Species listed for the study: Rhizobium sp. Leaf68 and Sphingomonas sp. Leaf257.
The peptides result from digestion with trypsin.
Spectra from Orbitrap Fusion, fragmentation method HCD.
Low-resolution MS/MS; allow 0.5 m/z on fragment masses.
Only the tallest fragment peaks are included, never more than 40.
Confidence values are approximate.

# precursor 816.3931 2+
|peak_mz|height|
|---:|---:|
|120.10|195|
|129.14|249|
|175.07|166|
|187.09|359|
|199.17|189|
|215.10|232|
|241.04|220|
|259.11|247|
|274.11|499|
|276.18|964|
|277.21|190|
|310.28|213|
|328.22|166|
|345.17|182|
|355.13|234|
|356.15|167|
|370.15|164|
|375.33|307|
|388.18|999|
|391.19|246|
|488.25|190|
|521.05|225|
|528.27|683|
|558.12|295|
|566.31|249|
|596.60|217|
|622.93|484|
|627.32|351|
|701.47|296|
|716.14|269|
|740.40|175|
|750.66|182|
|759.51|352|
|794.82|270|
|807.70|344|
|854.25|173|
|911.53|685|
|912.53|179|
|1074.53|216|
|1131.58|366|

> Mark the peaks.
y1 at 175.07, b3-H2O at 241.04, b3 at 259.11, y2 at 276.18, b4-H2O at 370.15, b4 at 388.18, y3 at 391.19, y4 at 528.27, b6 at 558.12, y10^2 at 566.31, y11^2 at 622.93, y5 at 627.32, y13^2 at 716.14, y6 at 740.40, y14^2 at 759.51, p-H2O^2 at 807.70, y8 at 911.53, y8 13C at 912.53, y9 at 1074.53, y10 at 1131.58

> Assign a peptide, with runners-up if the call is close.
  [Carbamyl]-ASGEIGYGNLVHDTR (prob. 0.85)

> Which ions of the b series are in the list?
b3, b4 and b6.

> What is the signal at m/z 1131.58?
m/z 1131.58 corresponds to y10, i.e. the last 10 residues (GYGNLVHDTR), charge 1+.